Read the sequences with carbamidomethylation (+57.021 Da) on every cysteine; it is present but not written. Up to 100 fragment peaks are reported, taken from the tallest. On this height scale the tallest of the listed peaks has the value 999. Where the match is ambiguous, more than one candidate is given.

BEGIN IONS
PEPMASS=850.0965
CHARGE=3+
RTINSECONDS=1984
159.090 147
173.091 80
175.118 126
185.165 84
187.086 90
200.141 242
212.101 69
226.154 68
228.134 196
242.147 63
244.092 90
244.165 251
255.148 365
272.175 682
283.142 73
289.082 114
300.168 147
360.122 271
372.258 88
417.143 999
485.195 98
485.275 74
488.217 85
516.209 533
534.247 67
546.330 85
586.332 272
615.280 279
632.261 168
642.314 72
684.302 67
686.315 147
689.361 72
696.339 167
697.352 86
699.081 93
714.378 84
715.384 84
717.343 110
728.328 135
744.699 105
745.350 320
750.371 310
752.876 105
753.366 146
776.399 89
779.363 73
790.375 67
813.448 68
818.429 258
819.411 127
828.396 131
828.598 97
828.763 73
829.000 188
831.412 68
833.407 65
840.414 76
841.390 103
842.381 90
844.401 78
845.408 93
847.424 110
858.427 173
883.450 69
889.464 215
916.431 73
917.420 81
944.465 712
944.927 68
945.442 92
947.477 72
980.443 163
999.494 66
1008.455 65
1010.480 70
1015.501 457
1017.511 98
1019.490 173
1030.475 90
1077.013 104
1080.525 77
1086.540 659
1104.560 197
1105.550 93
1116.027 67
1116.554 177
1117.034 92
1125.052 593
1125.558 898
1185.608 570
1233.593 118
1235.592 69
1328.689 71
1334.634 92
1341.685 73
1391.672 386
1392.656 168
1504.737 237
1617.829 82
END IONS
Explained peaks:
244.17	y2
372.26	y3
818.43	y8
889.46	y9
1017.51	y10
1104.56	y11
1233.59	y12
1334.63	y13
1391.67	y14
696.34	y14++
1504.74	y15
752.88	y15++
1617.83	y16
947.48	y18++
1019.49	y20++
1125.05	y22++
750.37	y22+++
300.17	b2
226.15	y2-H2O
714.38	y7-NH3
999.49	y10-H2O
1086.54	y11-H2O
1010.48	y20-H2O++
1116.03	y22-H2O++
1116.55	y22-NH3++
272.18	a2
844.40	prec-NH3+++
485.20	internal PNGSE
632.26	internal PNGSEF
159.09	imm. W
1125.56	y22++ M+1
Possible peptides:
#1 WLPNGSEFILGTESQASNSSAKPK (confidence 0.99)
Calculated monoisotopic mass: 2547.2605 Da
Error: +2.8 ppm
Measured neutral mass: 2547.268 Da

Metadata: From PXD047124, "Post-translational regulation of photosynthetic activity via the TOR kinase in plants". The sample originates from Nicotiana benthamiana. Conditions of this sample: material: leaf; treatment: vehicle (DMSO). Enzyme used for proteolysis: trypsin. Tandem mass spectra were obtained on Q Exactive by means of HCD fragmentation.